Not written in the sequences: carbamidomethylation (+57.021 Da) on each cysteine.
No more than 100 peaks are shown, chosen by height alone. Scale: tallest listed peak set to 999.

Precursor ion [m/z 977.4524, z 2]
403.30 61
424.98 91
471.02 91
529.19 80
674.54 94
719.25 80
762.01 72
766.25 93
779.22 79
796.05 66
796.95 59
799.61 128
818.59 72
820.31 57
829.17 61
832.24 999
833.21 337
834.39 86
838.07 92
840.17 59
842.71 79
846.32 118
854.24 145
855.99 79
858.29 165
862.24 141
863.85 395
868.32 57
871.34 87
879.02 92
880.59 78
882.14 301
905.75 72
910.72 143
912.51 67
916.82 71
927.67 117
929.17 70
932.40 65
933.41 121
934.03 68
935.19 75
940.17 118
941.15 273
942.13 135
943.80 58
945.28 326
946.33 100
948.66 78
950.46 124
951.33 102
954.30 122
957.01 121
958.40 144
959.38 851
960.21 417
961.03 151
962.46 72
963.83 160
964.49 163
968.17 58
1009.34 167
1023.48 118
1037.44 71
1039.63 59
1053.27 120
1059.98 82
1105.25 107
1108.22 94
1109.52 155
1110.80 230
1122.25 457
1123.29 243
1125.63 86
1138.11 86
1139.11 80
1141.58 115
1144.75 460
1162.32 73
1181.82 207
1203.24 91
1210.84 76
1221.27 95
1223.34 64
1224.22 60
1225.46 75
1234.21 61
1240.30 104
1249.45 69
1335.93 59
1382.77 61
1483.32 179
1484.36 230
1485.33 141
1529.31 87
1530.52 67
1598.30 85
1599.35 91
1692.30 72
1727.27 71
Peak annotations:
424.98: y3 +YSR
832.24: y6 +PYF
945.28: y7 +L
1108.22: y8 +Y
1223.34: y9 +D
1483.32: y11 +PY
1598.30: y12 +D
799.61: y12(2+)
863.85: y13(2+) +Q
927.67: y14(2+) +Q
471.02: b4
846.32: b7 +PYD
1009.34: b8 +Y
1122.25: b9 +L
829.17: b7-NH3
1105.25: b9-NH3
833.21: y6 M+1
946.33: y7 M+1
1123.29: b9 M+1
1224.22: y9 M+1
1599.35: y12 M+1
Candidates, best first:
1. VQQDPYDYLPYFYSR, 0.99
Modified residues: none | Calculated monoisotopic mass: 1952.8945 Da | Error: -2.2 ppm | Intensity explained: 31% | Bond coverage: 9 of 14 | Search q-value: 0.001 | From protein: monodehydroascorbate reductase (NADH) (KP509_35G042000, A0A8T2QGE2) | Location: 387-401 | Order not fixed by the main ion series: P5-Y6, P10-F12, Y13-R15

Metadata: Species sampled: Ceratopteris richardii. Recorded for this sample: run type: fraction series; material: frond extract; extract: native extract, size exclusion chromatography. The sample was digested using trypsin. Which instrument? Orbitrap Fusion. The fragment scans are low resolution (about ±0.5 m/z).